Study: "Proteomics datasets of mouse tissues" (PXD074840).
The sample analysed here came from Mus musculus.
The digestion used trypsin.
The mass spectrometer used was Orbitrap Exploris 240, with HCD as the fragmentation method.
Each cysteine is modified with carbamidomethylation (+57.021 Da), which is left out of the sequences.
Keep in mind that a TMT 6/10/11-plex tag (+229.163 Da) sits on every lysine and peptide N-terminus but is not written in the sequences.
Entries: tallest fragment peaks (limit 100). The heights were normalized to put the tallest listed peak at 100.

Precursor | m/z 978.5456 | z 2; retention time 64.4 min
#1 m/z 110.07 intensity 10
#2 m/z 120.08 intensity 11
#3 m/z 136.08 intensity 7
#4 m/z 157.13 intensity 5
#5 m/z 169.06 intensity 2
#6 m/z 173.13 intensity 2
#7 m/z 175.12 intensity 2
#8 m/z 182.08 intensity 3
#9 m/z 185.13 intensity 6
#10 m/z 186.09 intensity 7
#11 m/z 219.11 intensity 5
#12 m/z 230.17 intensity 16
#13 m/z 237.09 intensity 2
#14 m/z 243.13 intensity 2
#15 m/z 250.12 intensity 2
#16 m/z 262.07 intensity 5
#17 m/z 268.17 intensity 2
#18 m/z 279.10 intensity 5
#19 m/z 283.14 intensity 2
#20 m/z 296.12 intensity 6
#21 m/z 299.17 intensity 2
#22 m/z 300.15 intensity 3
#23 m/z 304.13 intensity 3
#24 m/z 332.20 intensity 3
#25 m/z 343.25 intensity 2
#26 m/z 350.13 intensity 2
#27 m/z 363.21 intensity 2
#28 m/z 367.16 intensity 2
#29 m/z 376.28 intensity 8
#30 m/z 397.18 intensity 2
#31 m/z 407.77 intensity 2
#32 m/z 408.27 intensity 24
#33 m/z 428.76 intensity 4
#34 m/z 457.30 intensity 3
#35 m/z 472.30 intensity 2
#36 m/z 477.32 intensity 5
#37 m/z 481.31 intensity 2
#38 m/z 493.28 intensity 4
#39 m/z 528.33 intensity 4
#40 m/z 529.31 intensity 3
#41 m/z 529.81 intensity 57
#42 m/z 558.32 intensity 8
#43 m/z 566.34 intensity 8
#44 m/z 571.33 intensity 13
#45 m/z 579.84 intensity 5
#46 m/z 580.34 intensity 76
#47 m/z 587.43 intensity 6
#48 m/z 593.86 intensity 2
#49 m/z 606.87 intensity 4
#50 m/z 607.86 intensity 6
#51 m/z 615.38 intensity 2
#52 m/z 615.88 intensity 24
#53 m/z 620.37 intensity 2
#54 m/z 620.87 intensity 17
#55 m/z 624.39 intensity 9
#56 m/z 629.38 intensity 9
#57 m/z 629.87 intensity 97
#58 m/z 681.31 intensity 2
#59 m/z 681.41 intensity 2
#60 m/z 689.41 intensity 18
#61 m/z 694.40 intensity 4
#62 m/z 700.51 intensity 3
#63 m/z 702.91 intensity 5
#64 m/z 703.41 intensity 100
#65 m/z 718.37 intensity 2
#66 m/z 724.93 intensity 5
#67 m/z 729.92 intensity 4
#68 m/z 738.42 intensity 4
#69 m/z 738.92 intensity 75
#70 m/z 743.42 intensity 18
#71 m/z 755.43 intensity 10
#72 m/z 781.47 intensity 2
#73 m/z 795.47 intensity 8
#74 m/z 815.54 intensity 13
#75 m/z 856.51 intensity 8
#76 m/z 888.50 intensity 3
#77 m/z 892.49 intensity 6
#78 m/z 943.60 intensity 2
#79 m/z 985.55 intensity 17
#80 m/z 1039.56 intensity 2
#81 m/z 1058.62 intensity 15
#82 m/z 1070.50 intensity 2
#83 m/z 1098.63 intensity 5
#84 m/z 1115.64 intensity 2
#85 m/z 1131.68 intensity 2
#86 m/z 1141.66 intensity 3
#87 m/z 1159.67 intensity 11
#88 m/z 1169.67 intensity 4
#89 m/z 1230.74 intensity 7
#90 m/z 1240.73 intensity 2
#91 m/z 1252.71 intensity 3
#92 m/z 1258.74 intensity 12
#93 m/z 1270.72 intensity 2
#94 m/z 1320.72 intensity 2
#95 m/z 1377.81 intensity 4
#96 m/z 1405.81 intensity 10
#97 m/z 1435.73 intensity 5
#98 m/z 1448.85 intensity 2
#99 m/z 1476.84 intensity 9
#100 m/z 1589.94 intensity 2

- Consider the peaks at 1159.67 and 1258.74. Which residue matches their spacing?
  Spacing 99.07 -> valine (V), residue mass 99.07.

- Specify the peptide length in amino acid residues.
  Number of residues: 13.

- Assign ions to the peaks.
  y(1) +Y = 182.08, y(2) +N = 296.12, y(3) +A = 367.16, b(1) +K = 587.43, b(2) +L = 700.51, b(3) +D = 815.54, b(4) +Q = 943.60, b(5) +D = 1058.62, b(6) +T = 1159.67, b(6)^2 = 580.34, b(7) +V = 1258.74, b(7)^2 = 629.87, b(8) +F = 1405.81, b(8)^2 = 703.41, b(9) +A = 1476.84, b(9)^2 = 738.92, b(10) +L = 1589.94, b(10)^2 = 795.47, y(2)-NH3 = 279.10, y(3)-NH3 = 350.13, b(6)-H2O = 1141.66, b(6)-H2O^2 = 571.33, b(7)-H2O = 1240.73, b(7)-H2O^2 = 620.87, b(8)-H2O^2 = 694.40, b(9)-H2O^2 = 729.92, a(6) = 1131.68, a(7) = 1230.74, a(8) = 1377.81, a(9) = 1448.85, int(AL-CO) = 157.13, int(AL) = 185.13, int(AN) = 186.09, int(FA) = 219.11, int(LAN) = 299.17, int(FAL) = 332.20, imm F = 120.08, imm Y = 136.08, intact tag = 230.17

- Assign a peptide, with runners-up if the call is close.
  KLDQDTVFALANY
Chance of being right: 0.99

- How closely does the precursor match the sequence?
  The computed m/z is 978.5458; the error is therefore -0.2 ppm.

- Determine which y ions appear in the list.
  y1, y2 and y3.